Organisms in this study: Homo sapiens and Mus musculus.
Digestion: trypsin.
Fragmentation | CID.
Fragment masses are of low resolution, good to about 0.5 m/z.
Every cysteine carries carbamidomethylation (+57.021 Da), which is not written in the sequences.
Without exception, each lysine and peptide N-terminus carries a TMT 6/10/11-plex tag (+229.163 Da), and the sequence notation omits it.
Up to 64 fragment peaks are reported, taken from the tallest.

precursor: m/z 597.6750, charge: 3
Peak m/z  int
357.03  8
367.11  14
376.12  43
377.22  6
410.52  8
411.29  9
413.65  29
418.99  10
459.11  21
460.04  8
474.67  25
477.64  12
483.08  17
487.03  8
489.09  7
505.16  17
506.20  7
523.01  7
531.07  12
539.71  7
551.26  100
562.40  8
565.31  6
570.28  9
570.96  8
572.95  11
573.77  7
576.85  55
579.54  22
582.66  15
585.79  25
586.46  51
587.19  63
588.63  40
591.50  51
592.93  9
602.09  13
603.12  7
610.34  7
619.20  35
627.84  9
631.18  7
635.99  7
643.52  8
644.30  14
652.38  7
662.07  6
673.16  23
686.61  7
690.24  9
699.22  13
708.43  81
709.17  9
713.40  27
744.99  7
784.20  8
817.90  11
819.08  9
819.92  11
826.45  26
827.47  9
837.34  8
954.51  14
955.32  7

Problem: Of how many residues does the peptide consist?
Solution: Residues: 11.

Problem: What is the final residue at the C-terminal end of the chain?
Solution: K = lysine.

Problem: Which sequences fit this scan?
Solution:
* EIQLLQM[+15.9949]ANEK (confidence 0.99)

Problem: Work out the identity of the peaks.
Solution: 376.12 [y1]; 505.16 [y2]; 619.20 [y3]; 690.24 [y4]; 837.34 [y5]; 418.99 [y5^2]; 483.08 [y6^2]; 539.71 [y7^2]; 713.40 [b4]; 826.45 [b5]; 413.65 [b5^2]; 954.51 [b6]; 477.64 [b6^2]; 551.26 [b7^2]; 587.19 [b8^2]; 708.43 [b10^2]; 591.50 [p-H2O^3]; 377.22 [y1+i]; 506.20 [y2+i]; 827.47 [b5+i]; 955.32 [b6+i]

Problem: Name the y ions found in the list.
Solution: y1, y2, y3, y4, y5, y6 and y7.